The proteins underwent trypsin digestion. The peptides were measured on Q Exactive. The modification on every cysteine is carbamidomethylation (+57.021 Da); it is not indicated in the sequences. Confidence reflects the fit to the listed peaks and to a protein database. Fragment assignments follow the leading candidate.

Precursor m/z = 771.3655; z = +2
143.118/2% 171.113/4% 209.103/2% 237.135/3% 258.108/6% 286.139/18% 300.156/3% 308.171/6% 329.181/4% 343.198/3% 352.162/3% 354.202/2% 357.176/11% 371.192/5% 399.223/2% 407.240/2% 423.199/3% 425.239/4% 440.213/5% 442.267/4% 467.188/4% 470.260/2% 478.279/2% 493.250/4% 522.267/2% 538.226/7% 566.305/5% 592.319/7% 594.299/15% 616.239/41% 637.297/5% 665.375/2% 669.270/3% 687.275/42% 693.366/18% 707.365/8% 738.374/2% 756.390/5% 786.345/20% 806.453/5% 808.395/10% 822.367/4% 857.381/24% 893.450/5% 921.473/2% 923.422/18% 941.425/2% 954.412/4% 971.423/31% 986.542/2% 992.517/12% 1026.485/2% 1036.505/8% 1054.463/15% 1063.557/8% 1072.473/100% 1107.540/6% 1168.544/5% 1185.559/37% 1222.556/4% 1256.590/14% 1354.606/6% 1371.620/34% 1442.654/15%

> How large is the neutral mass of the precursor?
Neutral mass = 2 × (m/z − 1.00728) = 1540.716 Da.

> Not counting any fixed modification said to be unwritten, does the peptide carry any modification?
The answer is no.

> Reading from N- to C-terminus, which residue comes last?
Methionine, i.e. M.

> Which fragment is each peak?
616.239 (y5) | 687.275 (y6) | 786.345 (y7) | 857.381 (y8) | 971.423 (y9) | 1072.473 (y10) | 1185.559 (y11) | 1256.590 (y12) | 1371.620 (y13) | 1442.654 (y14) | 171.113 (b2) | 286.139 (b3) | 357.176 (b4) | 470.260 (b5) | 756.390 (b8) | 1063.557 (b11) | 669.270 (y6-H2O) | 1054.463 (y10-H2O) | 738.374 (b8-H2O) | 143.118 (a2) | 329.181 (a4) | 442.267 (a5) | 209.103 (int AH) | 237.135 (int HV) | 258.108 (int ADA) | 300.156 (int DAL) | 308.171 (int VAH) | 352.162 (int HVD) | 371.192 (int ADAL) | 407.240 (int VAHV) | 423.199 (int AHVD) | 467.188 (int HVDD)

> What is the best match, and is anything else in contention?
- VADALTNAVAHVDDM: 0.99

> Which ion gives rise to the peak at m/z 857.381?
The signal at m/z 857.381 corresponds to y8, namely the last 8 residues (AVAHVDDM), charge 1+.

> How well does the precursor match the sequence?
Error -1.8 ppm vs. calculated m/z 771.3669.